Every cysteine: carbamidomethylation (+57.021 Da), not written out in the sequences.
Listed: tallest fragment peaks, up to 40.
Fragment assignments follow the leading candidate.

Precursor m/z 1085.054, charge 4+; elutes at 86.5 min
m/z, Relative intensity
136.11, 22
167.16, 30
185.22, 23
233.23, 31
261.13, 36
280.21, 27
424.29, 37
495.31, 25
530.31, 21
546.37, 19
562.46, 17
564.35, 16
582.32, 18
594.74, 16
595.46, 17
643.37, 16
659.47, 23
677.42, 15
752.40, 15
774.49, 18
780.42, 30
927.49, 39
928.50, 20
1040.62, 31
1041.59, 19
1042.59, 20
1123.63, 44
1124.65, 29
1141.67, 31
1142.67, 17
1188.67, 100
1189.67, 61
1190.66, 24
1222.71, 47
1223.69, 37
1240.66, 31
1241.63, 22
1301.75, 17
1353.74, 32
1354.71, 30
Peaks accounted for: 136.11 imm Y, 546.37 y5, 562.46 b10-H2O 2+, 643.37 b6, 659.47 y6, 677.42 b12 2+, 752.40 a7, 774.49 y7, 780.42 b7, 927.49 b8, 928.50 b8 isotope, 1040.62 b9, 1041.59 b9 isotope, 1123.63 b10-H2O or y22-H2O 2+, 1141.67 b10, 1142.67 b10 isotope, 1188.67 y11, 1189.67 y11 isotope, 1222.71 b11-H2O, 1223.69 b11-H2O isotope, 1240.66 b11, 1241.63 b11 isotope, 1301.75 y12, 1353.74 b12, 1354.71 b12 isotope
Top hit: IDDAEVHFLTVIPSLPYYASLGLAYSAELPAMDDLKAEAK, good, 90%
Calculated mass: 4336.1865 Da; Share of listed intensity explained: 67%; Cleavages seen: 12 of 39; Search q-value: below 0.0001; Protein match: Universal stress protein F (uspF, P0A4P7); Location: 30-69

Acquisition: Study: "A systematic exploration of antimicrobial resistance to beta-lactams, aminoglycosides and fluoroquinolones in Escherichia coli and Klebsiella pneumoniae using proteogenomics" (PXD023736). The sample was taken from Escherichia coli. Clinical Escherichia coli and Klebsiella pneumoniae isolates were profiled by whole genome sequencing, broth microdilution susceptibility testing and shotgun proteomics to see which antimicrobial resistance proteins can be detected by LC-MS/MS and explain resistance to beta-lactams, aminoglycosides and fluoroquinolones. Protein abundances, including porins, were compared between resistant and susceptible isolates. Recorded for this sample: material: cell pellet; medium: Mueller-Hinton II broth; time: overnight culture. Proteins were subjected to digestion with trypsin. Instrument used: Orbitrap Fusion Lumos. Fragmentation used: HCD. MS2 resolution: low (0.5 m/z tolerance).